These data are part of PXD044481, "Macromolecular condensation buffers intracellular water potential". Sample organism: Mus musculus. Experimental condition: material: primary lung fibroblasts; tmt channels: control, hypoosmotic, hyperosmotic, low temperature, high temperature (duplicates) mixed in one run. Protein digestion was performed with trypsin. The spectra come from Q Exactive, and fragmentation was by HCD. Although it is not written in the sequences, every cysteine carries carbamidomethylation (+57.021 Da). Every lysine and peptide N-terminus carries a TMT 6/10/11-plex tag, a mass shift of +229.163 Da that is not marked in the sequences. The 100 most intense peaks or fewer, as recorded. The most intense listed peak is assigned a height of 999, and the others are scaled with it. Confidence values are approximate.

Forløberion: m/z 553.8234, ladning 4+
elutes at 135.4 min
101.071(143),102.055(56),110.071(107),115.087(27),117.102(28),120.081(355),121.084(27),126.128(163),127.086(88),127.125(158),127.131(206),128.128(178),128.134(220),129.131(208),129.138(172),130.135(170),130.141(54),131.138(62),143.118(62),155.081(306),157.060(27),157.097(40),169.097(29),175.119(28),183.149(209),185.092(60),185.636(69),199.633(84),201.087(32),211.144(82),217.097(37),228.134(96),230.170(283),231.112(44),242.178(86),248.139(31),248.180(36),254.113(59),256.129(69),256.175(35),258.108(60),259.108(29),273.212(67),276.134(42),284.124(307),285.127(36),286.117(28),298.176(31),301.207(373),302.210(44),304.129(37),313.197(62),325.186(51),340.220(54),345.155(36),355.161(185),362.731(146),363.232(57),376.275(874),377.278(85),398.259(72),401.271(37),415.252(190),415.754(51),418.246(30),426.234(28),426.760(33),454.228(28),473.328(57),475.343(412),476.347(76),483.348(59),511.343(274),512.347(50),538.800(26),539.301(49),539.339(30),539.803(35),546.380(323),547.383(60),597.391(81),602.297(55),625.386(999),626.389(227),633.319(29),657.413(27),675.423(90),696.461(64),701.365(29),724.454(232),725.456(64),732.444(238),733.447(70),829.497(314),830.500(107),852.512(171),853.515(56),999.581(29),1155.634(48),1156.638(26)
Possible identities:
1. APLNVQFSSPLPGEAVK (secure, 99%)
Mass error: -1.1 ppm; Matched intensity: 85%; Bonds covered: 13 of 16; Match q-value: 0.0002; Species: Mus musculus; Observed mass: 2211.264 Da
Ion assignments: Q immonium = 101.071; E immonium = 102.055; F immonium = 120.081; F immonium 13C = 121.084; reporter = 126.128; PG-CO internal = 127.086; reporter = 127.125; reporter = 127.131; reporter = 128.128; reporter = 128.134; reporter = 129.131; reporter = 129.138; reporter = 130.135; reporter = 130.141; reporter = 131.138; PG internal = 155.081; SP-CO internal = 157.097; PL-CO internal = 183.149; SP internal = 185.092; EA internal = 201.087; PL internal = 211.144; LN internal = 228.134; cleaved tag = 230.170; QF-CO internal = 248.139; GEA internal = 258.108; a1 = 273.212; QF internal = 276.134; PGE internal = 284.124; PGE internal 13C = 285.127; SPL internal = 298.176; b1 = 301.207; b1 13C = 302.210; PLN internal = 325.186; PGEA internal = 355.161; y1 = 376.275; y1 13C = 377.278; b2 = 398.259; y6^2 = 415.252; y6^2 13C = 415.754; PGEAV internal = 454.228; y2 = 475.343; y2 13C = 476.347; a3 = 483.348; b3 = 511.343; b3 13C = 512.347; y3 = 546.380; y3 13C = 547.383; a4 = 597.391; b4 = 625.386; b4 13C = 626.389; y4-H2O = 657.413; y4 = 675.423; a5 = 696.461; b5 = 724.454; b5 13C = 725.456; y5 = 732.444; y5 13C = 733.447; y6 = 829.497; y6 13C = 830.500; b6 = 852.512; b6 13C = 853.515; b7 = 999.581; b9-H2O = 1155.634; b9-H2O 13C = 1156.638